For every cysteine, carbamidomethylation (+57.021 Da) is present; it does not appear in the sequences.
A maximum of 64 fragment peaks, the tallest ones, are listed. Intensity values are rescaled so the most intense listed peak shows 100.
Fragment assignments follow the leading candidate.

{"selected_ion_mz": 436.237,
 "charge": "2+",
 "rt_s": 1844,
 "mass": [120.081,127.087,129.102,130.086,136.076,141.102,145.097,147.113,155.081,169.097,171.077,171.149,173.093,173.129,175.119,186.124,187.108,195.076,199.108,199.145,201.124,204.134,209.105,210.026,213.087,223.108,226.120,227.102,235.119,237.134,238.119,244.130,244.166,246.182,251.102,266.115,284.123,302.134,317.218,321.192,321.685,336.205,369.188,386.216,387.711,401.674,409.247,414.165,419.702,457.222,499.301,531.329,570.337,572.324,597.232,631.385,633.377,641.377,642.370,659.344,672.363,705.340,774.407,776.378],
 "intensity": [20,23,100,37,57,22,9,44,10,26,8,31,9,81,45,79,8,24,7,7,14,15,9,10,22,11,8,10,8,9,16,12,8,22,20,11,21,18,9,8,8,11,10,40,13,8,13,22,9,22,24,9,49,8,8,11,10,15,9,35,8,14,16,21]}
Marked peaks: 175.119 y1; 213.087 b2-H2O; 284.123 b3-H2O; 302.134 b3; 321.192 y6++; 369.188 y3-NH3; 386.216 y3; 499.301 y4; 570.337 y5; 641.377 y6
Candidates, best first:
- [+42.0106]-STAALPNR, probability 99%
Monoisotopic mass: 870.4559 Da
Bond coverage: 5 of 7
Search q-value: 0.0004
Measured neutral mass: 870.459 Da
Residues the ladder does not order: S1-T2, P6-N7

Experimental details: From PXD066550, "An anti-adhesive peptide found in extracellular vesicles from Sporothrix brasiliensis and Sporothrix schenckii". Source species: Sporothrix sp. The proteins had been digested by trypsin. Instrument = Orbitrap Exploris 480; fragmentation = HCD.